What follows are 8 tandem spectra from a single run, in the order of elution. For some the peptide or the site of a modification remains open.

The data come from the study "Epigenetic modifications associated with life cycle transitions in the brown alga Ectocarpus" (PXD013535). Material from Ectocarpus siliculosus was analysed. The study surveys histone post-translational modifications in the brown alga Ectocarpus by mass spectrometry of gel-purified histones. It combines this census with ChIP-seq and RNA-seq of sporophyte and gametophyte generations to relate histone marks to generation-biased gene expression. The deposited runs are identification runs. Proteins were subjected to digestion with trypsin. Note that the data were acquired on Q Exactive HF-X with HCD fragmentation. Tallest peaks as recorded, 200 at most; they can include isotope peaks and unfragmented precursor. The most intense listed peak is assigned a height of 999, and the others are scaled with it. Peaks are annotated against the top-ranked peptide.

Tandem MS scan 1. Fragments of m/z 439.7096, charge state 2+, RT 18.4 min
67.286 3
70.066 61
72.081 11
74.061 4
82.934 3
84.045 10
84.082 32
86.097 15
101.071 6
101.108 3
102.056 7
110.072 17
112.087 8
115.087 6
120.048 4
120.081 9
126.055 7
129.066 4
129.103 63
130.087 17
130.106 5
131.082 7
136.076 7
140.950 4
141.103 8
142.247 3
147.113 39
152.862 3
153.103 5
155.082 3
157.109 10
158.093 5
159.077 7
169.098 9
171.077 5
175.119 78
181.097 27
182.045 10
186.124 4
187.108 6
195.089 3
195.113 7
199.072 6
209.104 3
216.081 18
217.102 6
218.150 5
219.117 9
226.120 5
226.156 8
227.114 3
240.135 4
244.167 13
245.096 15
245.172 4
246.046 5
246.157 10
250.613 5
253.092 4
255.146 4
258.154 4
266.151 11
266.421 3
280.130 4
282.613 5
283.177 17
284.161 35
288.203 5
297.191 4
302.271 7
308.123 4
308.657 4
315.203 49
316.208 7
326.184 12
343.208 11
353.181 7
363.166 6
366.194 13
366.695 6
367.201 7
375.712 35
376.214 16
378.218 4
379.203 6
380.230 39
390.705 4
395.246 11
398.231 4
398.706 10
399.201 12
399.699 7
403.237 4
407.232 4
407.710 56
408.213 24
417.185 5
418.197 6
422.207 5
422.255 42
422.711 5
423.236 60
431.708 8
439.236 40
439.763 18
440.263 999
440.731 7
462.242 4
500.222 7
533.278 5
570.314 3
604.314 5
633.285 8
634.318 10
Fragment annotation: 70.066 -> P immonium, 74.061 -> T immonium, 84.082 -> K-NH3 immonium, 101.108 -> K immonium, 120.048 -> a1, 129.103 -> y1-H2O, 130.087 -> y1-NH3, 130.106 -> y1-H2O M+1, 147.113 -> y1, 181.097 -> b2-CH4SO, 217.102 -> a2, 218.150 -> y2, 245.096 -> b2, 297.191 -> y3-H2O, 308.657 -> y6-H2O++, 315.203 -> y3, 316.208 -> y3 M+1, 353.181 -> b4-CH4SO, 366.194 -> y7++, 366.695 -> y7++ M+1, 407.710 -> p-CH4SO++, 408.213 -> p-CH4SO++ M+1, 417.185 -> b4, 462.242 -> y4, 500.222 -> b5-CH4SO, 533.278 -> y5, 634.318 -> y6
Proposed peptides:
- M[+15.9949]PTAM[+15.9949]PAK	99%
Modified residues: oxidation on M1 and oxidation on M5 | Precursor mass error: +1.0 ppm | Bonds covered: 7 of 7 | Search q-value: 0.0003 | Protein's organism: Ectocarpus siliculosus | Precursor neutral mass: 877.405 Da | Residues the ladder does not order: none

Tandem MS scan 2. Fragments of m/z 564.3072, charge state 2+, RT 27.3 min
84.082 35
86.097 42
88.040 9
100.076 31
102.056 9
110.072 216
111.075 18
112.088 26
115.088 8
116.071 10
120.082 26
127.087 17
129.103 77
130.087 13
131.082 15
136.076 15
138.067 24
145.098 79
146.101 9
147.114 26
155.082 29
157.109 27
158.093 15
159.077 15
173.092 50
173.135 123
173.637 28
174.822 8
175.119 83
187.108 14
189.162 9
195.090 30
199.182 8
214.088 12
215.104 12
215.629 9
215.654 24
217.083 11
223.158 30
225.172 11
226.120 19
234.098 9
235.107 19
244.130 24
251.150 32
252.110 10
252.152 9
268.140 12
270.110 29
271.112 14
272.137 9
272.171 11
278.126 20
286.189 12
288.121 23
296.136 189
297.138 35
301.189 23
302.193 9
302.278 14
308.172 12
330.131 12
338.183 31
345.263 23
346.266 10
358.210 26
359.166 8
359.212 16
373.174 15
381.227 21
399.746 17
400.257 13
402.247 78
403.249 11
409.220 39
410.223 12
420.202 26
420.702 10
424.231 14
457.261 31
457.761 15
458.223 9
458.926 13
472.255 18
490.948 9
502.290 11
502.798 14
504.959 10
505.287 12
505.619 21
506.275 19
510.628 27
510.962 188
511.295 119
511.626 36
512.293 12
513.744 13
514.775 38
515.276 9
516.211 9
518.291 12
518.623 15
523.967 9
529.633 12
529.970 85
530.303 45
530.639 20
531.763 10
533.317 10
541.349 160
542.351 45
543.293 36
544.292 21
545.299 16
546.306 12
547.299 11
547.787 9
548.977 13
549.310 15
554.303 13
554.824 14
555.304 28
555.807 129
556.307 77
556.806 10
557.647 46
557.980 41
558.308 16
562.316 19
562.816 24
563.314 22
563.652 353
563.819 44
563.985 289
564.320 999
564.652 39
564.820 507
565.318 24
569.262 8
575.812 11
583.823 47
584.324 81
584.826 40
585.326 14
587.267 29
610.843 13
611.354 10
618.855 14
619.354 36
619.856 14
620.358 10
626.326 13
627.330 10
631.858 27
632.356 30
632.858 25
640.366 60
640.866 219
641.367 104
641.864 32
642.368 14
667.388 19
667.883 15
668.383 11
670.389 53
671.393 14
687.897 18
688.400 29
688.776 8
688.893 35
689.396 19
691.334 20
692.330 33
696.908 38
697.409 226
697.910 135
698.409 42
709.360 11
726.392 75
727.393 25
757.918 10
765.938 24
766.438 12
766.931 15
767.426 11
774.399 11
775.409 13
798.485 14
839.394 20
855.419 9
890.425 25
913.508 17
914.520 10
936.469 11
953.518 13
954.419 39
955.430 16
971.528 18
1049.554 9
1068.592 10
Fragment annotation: 84.082 -> K-NH3 immonium, 86.097 -> L/I immonium, 88.040 -> D immonium, 102.056 -> E immonium, 112.088 -> R-NH3 immonium, 157.109 -> y1-H2O, 158.093 -> y1-NH3, 175.119 -> y1, 187.108 -> a2, 215.104 -> b2, 330.131 -> b3, 399.746 -> y7++, 457.261 -> y8++, 457.761 -> y8++ M+1, 458.223 -> b4, 514.775 -> y9++, 515.276 -> y9++ M+1, 541.349 -> y5, 542.351 -> y5 M+1, 555.304 -> p-H2O++, 569.262 -> b5-H2O, 587.267 -> b5, 670.389 -> y6, 671.393 -> y6 M+1, 798.485 -> y7, 913.508 -> y8, 936.469 -> b9-NH3
Proposed peptides:
- VDDKEPGIVR	90%
Modified residues: none | Precursor mass error: +1.4 ppm | Bonds covered: 6 of 9 | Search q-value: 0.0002 | Protein's organism: Ectocarpus siliculosus | Precursor neutral mass: 1126.600 Da | Residues the ladder does not order: P6-V9
Probably mixed in: ATDFM[+15.9949]ANGPGK (2+, m/z 562.76): 147.114 -> y1, 173.092 -> b2, 288.121 -> b3, 301.189 -> y3, 358.210 -> y4, 472.255 -> y5, 543.293 -> y6

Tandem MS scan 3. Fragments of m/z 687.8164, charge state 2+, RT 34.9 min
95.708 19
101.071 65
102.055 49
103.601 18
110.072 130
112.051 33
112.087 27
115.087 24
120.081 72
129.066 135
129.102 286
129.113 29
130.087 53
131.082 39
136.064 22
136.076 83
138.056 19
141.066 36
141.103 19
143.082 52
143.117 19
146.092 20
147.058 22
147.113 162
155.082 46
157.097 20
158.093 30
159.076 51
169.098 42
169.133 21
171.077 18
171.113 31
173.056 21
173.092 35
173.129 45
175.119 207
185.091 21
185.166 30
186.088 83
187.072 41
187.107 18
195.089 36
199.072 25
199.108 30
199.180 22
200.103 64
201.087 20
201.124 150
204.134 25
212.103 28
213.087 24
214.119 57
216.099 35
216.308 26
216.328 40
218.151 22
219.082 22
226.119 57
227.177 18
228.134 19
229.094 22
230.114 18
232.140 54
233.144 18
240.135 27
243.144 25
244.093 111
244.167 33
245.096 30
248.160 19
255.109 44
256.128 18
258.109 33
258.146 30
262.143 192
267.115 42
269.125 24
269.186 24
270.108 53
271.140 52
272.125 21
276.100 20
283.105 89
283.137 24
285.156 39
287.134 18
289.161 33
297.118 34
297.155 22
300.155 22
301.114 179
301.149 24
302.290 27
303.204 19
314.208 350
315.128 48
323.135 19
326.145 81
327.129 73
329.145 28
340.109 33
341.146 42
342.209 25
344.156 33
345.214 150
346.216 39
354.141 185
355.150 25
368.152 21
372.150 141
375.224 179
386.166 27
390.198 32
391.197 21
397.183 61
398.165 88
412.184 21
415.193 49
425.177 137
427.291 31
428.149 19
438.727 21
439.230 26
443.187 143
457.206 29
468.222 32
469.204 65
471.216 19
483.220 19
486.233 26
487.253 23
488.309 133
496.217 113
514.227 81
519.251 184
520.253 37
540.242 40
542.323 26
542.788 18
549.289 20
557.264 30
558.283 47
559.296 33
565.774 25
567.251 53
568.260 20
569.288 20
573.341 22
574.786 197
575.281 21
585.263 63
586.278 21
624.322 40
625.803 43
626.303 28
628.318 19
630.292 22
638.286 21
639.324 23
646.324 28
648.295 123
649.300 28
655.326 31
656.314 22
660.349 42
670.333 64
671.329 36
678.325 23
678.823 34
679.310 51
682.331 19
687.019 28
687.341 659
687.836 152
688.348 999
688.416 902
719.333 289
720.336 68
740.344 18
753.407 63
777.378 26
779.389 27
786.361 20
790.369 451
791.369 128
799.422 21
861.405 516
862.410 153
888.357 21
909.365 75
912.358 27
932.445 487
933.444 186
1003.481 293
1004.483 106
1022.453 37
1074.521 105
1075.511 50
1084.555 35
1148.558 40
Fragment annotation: 101.071 -> a2, 102.055 -> E immonium, 112.087 -> R-NH3 immonium, 115.087 -> AA-CO internal, 129.066 -> b2, 129.113 -> R immonium, 143.082 -> AA internal, 158.093 -> a3, 159.076 -> DA-CO internal, 173.056 -> GD internal, 173.092 -> AE-CO internal, 175.119 -> y1, 186.088 -> b3, 187.072 -> DA internal, 201.087 -> AE internal, 214.119 -> AAA internal, 244.093 -> AGD internal, 245.096 -> AGD internal M+1, 258.109 -> DAA internal, 272.125 -> AAE internal, 283.105 -> b4-H2O, 285.156 -> AAAA internal, 301.114 -> b4, 315.128 -> AGDA internal, 329.145 -> DAAA internal, 344.156 -> a5, 354.141 -> b5-H2O, 372.150 -> b5, 391.197 -> y3, 415.193 -> a6, 425.177 -> b6-H2O, 443.187 -> b6, 486.233 -> a7, 496.217 -> b7-H2O, 514.227 -> b7, 519.251 -> y5, 520.253 -> y5 M+1, 567.251 -> b8-H2O, 585.263 -> b8, 638.286 -> b9-H2O, 648.295 -> y6, 649.300 -> y6 M+1, 679.310 -> p-NH3++, 719.333 -> y7, 720.336 -> y7 M+1, 790.369 -> y8, 791.369 -> y8 M+1, 861.405 -> y9, 862.410 -> y9 M+1, 932.445 -> y10, 933.444 -> y10 M+1, 1003.481 -> y11, 1004.483 -> y11 M+1, 1074.521 -> y12
Proposed peptides:
- GAGDAAAAAAEGAESR	99%
Modified residues: none | Precursor mass error: +0.8 ppm | Bonds covered: 12 of 15 | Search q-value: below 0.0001 | Protein's organism: Ectocarpus siliculosus | Precursor neutral mass: 1373.618 Da | Residues the ladder does not order: G1-A2, G12-A13, E14-S15

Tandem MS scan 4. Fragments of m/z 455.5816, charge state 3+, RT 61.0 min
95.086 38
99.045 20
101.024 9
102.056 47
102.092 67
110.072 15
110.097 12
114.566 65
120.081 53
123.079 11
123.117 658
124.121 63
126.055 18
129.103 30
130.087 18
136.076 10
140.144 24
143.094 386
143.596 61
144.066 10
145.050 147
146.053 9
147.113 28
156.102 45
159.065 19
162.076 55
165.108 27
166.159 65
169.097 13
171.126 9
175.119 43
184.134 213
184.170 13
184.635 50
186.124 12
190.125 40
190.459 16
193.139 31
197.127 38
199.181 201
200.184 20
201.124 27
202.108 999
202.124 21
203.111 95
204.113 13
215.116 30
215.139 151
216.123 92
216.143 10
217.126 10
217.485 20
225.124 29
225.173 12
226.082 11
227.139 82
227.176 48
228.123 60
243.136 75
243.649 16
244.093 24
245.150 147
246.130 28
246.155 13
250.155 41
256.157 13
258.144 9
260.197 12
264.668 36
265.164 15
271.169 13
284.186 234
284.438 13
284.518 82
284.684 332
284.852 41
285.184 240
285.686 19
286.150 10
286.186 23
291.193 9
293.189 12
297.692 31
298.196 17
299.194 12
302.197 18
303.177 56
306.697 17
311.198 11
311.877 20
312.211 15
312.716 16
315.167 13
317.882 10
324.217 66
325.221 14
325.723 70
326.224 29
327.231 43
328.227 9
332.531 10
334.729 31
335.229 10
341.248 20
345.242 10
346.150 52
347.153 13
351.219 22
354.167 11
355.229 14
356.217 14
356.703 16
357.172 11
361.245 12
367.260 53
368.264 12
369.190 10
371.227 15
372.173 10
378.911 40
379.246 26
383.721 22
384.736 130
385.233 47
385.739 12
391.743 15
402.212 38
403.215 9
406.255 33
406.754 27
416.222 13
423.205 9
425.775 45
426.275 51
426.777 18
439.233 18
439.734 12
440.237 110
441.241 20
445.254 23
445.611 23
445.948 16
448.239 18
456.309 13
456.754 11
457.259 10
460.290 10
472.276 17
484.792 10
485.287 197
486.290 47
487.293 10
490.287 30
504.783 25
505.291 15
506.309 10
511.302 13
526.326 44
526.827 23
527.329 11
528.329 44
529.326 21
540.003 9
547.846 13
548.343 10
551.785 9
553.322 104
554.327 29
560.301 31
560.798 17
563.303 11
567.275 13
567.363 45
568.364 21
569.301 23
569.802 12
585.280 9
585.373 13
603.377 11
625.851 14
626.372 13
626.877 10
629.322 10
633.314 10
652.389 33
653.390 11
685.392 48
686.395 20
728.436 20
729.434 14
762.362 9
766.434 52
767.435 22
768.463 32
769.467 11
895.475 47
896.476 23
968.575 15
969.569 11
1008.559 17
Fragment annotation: no ion series assigned
Proposed peptides: no reliable match
Precursor neutral mass: 1363.723 Da
Some peaks fit a peptide that may have been co-isolated: LLELENVLHQR (3+, m/z 455.26): 175.119 -> y1, 227.176 -> b2, 303.177 -> y2, 356.217 -> b3, 440.237 -> y3, 553.322 -> y4, 652.389 -> y5, 766.434 -> y6, 895.475 -> y7, 1008.559 -> y8

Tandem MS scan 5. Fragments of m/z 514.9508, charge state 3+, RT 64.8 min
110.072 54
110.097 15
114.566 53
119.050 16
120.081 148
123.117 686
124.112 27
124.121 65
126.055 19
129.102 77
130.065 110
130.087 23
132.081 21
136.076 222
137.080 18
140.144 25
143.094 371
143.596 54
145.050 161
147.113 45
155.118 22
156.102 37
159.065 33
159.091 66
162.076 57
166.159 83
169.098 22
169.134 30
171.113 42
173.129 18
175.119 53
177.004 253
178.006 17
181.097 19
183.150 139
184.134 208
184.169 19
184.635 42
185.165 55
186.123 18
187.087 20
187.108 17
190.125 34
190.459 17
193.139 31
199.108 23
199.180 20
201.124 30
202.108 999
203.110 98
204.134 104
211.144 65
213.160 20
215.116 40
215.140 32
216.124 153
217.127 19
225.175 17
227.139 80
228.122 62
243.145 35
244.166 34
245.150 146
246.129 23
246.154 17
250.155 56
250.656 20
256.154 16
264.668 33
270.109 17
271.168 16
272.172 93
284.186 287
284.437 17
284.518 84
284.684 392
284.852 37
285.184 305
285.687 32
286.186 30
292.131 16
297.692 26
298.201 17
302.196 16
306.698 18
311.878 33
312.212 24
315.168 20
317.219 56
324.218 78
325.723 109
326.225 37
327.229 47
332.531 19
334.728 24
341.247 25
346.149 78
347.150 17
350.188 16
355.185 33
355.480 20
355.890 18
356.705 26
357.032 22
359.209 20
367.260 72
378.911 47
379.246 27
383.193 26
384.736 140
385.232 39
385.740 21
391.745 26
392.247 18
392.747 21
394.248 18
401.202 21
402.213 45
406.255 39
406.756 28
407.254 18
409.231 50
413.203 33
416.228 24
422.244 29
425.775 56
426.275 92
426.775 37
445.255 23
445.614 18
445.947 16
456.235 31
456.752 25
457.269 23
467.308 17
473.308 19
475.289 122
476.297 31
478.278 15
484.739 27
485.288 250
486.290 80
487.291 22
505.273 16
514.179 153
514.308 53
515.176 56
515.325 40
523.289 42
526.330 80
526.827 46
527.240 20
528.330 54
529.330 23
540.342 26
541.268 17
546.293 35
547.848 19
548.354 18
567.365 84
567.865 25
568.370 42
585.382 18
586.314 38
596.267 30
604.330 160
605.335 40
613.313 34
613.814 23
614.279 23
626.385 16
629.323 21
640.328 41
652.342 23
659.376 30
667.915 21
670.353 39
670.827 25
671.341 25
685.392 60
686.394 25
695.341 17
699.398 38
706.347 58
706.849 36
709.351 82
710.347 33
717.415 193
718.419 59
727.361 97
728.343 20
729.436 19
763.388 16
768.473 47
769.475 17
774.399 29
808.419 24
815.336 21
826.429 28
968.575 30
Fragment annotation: 129.102 -> y1-H2O, 130.087 -> y1-NH3, 147.113 -> y1, 183.150 -> a2, 186.123 -> y2-H2O, 187.108 -> y2-NH3, 201.124 -> y4-NH3++, 204.134 -> y2, 211.144 -> b2, 317.219 -> y3, 359.209 -> y7++, 475.289 -> y5, 476.297 -> y5 M+1, 586.314 -> y6-H2O, 604.330 -> y6, 605.335 -> y6 M+1, 640.328 -> b6, 699.398 -> y7-H2O, 709.351 -> b7-H2O, 717.415 -> y7, 718.419 -> y7 M+1, 727.361 -> b7, 808.419 -> b8-H2O, 826.429 -> b8
Proposed peptides:
- IPISDNSVIEGTLGK	90%
Modified residues: none | Precursor mass error: +0.3 ppm | Bonds covered: 9 of 14 | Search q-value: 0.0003 | Protein's organism: Ectocarpus siliculosus | Precursor neutral mass: 1541.831 Da | Residues the ladder does not order: I1-P2, I3-N6, G11-T12

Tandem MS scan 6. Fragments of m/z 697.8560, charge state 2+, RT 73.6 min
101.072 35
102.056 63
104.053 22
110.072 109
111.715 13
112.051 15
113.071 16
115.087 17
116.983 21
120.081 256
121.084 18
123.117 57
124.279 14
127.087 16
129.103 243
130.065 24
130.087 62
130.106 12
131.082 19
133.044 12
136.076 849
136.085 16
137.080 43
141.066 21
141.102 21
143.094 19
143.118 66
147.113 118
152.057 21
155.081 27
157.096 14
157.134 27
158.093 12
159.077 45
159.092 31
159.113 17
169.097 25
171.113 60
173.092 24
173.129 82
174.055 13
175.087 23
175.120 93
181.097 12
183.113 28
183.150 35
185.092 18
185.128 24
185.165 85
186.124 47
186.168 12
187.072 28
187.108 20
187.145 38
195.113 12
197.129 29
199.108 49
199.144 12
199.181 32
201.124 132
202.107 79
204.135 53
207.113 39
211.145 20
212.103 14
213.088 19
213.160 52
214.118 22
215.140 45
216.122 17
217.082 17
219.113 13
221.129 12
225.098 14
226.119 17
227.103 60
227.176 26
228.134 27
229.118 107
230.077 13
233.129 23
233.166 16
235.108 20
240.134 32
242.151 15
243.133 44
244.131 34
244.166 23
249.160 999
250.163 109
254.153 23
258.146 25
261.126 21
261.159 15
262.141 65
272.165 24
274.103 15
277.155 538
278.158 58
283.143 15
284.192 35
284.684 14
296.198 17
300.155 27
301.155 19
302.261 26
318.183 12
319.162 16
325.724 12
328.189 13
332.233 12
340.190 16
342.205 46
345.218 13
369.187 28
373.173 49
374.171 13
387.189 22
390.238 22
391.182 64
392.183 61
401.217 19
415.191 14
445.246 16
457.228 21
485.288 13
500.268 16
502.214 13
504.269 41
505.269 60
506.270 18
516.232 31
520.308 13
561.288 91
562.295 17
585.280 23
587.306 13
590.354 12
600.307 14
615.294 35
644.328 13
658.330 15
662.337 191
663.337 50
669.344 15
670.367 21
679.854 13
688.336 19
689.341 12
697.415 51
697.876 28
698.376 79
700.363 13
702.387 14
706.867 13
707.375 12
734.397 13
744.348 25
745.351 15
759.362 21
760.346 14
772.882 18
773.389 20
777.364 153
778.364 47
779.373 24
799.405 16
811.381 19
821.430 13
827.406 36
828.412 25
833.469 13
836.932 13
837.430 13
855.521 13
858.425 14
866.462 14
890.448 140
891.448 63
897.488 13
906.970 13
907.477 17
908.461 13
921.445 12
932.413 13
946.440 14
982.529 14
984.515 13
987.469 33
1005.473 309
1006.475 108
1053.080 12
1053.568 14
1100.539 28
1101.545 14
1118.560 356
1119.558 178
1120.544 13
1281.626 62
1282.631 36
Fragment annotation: 102.056 -> E immonium, 129.103 -> y1-H2O, 130.087 -> y1-NH3, 130.106 -> y1-H2O M+1, 131.082 -> TG-CO internal, 136.076 -> Y immonium, 137.080 -> Y immonium M+1, 141.066 -> TG-H2O internal, 143.118 -> GL-CO internal, 147.113 -> y1, 159.077 -> TG internal, 171.113 -> GL internal, 201.124 -> LD-CO internal, 215.140 -> LE-CO internal, 217.082 -> DT internal, 229.118 -> LD internal, 243.133 -> LE internal, 244.131 -> y2-H2O, 249.160 -> a2, 250.163 -> a2 M+1, 262.141 -> y2, 274.103 -> DTG internal, 277.155 -> b2, 278.158 -> b2 M+1, 300.155 -> GLE internal, 342.205 -> LDL internal, 373.173 -> y3-H2O, 387.189 -> LDTG internal, 390.238 -> b3, 391.182 -> y3, 392.183 -> YLD internal, 457.228 -> LDLD internal, 504.269 -> y4, 505.269 -> b4, 506.270 -> b4 M+1, 561.288 -> y5, 562.295 -> y5 M+1, 644.328 -> y6-H2O, 662.337 -> y6, 663.337 -> y6 M+1, 759.362 -> y7-H2O, 760.346 -> y7-NH3, 777.364 -> y7, 778.364 -> y7 M+1, 779.373 -> y7 M+2, 890.448 -> y8, 891.448 -> y8 M+1, 987.469 -> y9-H2O, 1005.473 -> y9, 1006.475 -> y9 M+1, 1100.539 -> y10-H2O, 1101.545 -> y10-H2O M+1, 1118.560 -> y10, 1119.558 -> y10 M+1, 1281.626 -> y11, 1282.631 -> y11 M+1
Proposed peptides:
- LYLDLDTGLEDK	99%
Modified residues: none | Precursor mass error: -0.2 ppm | Bonds covered: 11 of 11 | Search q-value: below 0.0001 | Protein's organism: Ectocarpus siliculosus | Precursor neutral mass: 1393.697 Da | Residues the ladder does not order: none

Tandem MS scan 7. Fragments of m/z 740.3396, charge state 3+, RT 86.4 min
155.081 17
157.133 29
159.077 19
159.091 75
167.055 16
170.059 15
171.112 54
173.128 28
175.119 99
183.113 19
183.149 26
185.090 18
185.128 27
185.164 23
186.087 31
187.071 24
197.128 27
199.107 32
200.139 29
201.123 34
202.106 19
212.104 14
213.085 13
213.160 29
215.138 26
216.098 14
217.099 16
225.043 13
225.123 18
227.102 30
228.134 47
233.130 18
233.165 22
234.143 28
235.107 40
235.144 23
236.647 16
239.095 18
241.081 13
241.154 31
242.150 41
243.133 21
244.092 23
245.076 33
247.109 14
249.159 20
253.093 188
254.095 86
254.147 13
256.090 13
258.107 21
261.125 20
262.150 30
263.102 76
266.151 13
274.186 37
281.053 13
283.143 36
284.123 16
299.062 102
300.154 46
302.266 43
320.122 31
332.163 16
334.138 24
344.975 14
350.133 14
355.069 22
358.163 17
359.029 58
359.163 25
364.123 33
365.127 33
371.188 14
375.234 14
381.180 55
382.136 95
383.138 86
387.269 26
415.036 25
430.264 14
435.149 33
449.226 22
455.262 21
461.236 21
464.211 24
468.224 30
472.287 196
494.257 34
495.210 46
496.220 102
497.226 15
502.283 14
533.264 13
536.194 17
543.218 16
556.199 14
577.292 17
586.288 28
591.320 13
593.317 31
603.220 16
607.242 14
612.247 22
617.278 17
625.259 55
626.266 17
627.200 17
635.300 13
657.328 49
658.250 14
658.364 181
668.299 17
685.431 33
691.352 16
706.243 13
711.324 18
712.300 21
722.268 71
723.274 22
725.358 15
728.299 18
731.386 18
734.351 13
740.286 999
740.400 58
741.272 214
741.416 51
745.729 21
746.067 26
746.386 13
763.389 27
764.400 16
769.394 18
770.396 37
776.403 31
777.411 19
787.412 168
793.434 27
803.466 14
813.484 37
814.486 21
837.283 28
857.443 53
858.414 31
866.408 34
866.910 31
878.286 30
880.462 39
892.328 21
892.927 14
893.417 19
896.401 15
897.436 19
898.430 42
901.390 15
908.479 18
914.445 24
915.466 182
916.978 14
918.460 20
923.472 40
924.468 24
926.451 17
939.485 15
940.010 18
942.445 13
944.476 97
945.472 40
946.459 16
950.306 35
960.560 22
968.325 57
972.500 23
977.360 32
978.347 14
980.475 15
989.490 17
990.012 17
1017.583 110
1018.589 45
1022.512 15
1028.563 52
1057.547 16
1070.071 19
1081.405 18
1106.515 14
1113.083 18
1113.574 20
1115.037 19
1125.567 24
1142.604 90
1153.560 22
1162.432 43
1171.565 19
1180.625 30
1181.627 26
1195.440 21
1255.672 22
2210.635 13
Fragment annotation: 234.143 -> y2, 320.122 -> b3, 381.180 -> y3, 430.264 -> y4-CH4SO, 435.149 -> b4, 494.257 -> y4, 593.317 -> y10++, 657.328 -> y5, 770.396 -> y6, 857.443 -> y7, 878.286 -> b8, 892.927 -> y16++, 926.451 -> y8-H2O, 944.476 -> y8, 945.472 -> y8 M+1, 977.360 -> b9, 1057.547 -> y9, 1162.432 -> b11
Proposed peptides:
- DGFDPEGC[+57.0215]VGQISSLYIM[+15.9949]SK	90%
Modified residues: carbamidomethylation on C8 and oxidation on M18 | Precursor mass error: +2.1 ppm | Bonds covered: 13 of 19 | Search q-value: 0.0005 | Protein's organism: Ectocarpus siliculosus | Precursor neutral mass: 2217.997 Da | Residues the ladder does not order: D1-F3, P5-C8, S19-K20

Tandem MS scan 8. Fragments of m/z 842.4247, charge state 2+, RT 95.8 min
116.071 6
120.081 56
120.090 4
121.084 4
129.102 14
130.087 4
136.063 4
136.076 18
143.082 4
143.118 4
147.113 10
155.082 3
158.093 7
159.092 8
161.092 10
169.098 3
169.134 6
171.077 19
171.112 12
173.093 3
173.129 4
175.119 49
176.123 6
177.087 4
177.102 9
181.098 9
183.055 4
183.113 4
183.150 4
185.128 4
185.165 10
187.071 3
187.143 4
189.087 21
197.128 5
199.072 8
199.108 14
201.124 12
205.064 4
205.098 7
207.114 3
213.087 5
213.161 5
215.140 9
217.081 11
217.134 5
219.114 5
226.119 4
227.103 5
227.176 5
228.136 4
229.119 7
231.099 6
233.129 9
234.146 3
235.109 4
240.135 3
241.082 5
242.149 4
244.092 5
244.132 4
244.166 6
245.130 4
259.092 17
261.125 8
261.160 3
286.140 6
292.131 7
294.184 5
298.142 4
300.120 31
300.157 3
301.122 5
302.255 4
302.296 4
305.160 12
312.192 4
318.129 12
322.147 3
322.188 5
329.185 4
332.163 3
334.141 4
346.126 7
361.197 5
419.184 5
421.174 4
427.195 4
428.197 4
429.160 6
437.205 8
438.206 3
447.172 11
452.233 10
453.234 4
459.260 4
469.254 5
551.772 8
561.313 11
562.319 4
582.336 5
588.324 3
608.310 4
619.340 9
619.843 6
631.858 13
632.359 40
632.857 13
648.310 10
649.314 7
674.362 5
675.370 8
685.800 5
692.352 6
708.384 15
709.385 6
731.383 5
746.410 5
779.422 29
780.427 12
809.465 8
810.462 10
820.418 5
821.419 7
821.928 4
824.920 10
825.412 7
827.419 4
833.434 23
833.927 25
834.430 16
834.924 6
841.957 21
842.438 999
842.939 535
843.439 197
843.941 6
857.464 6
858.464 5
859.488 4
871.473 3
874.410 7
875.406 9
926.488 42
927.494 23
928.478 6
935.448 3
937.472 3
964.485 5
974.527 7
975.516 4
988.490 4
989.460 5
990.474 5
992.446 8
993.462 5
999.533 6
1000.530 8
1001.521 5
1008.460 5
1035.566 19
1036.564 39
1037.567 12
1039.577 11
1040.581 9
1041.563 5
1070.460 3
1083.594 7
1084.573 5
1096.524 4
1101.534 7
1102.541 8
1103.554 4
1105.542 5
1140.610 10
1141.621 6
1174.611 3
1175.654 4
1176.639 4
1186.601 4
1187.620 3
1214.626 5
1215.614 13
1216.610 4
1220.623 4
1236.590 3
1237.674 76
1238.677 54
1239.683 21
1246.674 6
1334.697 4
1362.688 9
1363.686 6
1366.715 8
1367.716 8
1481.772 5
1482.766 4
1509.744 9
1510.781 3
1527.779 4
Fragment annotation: 120.081 -> F immonium, 121.084 -> F immonium M+1, 158.093 -> y1-NH3, 159.092 -> W immonium, 161.092 -> a2, 171.077 -> b2-H2O, 171.112 -> PT-CO internal, 173.129 -> SL-CO internal, 175.119 -> y1, 176.123 -> y1 M+1, 181.098 -> PT-H2O internal, 183.113 -> SL-H2O internal, 187.143 -> TL-CO internal, 189.087 -> b2, 197.128 -> TL-H2O internal, 199.072 -> SE-H2O internal, 199.108 -> PT internal, 201.124 -> SL internal, 207.114 -> FS-CO internal, 215.140 -> TL internal, 217.081 -> SE internal, 219.114 -> FA internal, 227.103 -> EP internal, 231.099 -> EE-CO internal, 235.109 -> FS internal, 241.082 -> EE-H2O internal, 259.092 -> EE internal, 261.160 -> LF internal, 294.184 -> PTL-H2O internal, 300.120 -> b3-H2O, 301.122 -> b3-H2O M+1, 312.192 -> PTL internal, 318.129 -> b3, 346.126 -> SEE internal, 361.197 -> y2, 429.160 -> b4-H2O, 447.172 -> b4, 459.260 -> PTLF internal, 561.313 -> y4, 562.319 -> y4 M+1, 619.340 -> y10++, 619.843 -> y10++ M+1, 708.384 -> y5, 709.385 -> y5 M+1, 779.422 -> y6, 780.427 -> y6 M+1, 926.488 -> y7, 927.494 -> y7 M+1, 1039.577 -> y8, 1040.581 -> y8 M+1, 1140.610 -> y9, 1141.621 -> y9 M+1, 1237.674 -> y10, 1238.677 -> y10 M+1, 1239.683 -> y10 M+2, 1366.715 -> y11, 1367.716 -> y11 M+1
Proposed peptides:
- TSEEPTLFAFSLWR	99%
Modified residues: none | Precursor mass error: +2.6 ppm | Bonds covered: 11 of 13 | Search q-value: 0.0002 | Protein's organism: Ectocarpus siliculosus | Precursor neutral mass: 1682.835 Da | Residues the ladder does not order: T1-S2, S11-L12